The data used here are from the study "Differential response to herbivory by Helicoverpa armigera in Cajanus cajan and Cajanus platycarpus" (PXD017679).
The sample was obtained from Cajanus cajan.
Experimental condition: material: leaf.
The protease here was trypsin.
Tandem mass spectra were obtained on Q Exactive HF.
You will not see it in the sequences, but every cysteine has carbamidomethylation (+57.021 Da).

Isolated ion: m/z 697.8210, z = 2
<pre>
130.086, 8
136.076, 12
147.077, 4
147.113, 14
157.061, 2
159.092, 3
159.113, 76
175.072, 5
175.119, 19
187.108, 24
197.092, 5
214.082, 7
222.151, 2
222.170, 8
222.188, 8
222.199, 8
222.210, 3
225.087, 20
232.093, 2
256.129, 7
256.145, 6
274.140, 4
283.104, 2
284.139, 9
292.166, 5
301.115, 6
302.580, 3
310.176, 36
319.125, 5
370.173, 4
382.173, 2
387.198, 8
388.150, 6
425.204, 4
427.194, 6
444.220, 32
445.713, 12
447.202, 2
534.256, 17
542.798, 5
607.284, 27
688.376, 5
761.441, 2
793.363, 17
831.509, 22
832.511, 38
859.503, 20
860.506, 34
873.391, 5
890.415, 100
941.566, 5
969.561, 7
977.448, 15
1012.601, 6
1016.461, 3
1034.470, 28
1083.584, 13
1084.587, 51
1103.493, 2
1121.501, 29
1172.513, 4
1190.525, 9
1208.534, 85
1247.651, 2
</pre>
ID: SVSSGSPWYGPDR
How sure: 99%
Share of listed intensity explained: 61%; Bonds covered: 10 of 12; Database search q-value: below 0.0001; Protein match: Chlorophyll a-b binding protein, chloroplastic (KK1_032466, A0A151RTW8); Protein positions: 41-53; Protein's organism: Cajanus cajan; Measured neutral mass: 1393.627 Da
Annotated peaks: immonium Y (136.076), SS-CO internal (147.077), SS-H2O internal (157.061), immonium W (159.092), a2+ (159.113), SS internal (175.072), y1+ (175.119), b2+ (187.108), SSG-H2O internal (214.082), SSG internal (232.093), b3-H2O+ (256.129), PW-CO internal (256.145), b3+ (274.140), PW internal (284.139), SSGS internal (319.125), y3-NH3+ (370.173), y3+ (387.198), y4-NH3+ (427.194), y4+ (444.220), y7++ (445.713), PWY internal (447.202), y5+ (607.284), y6+ (793.363), y7-NH3+ (873.391), y7+ (890.415), y8+ (977.448), y9-H2O+ (1016.461), y9+ (1034.470), y10-H2O+ (1103.493), y10+ (1121.501), y11-H2O+ (1190.525), y11+ (1208.534)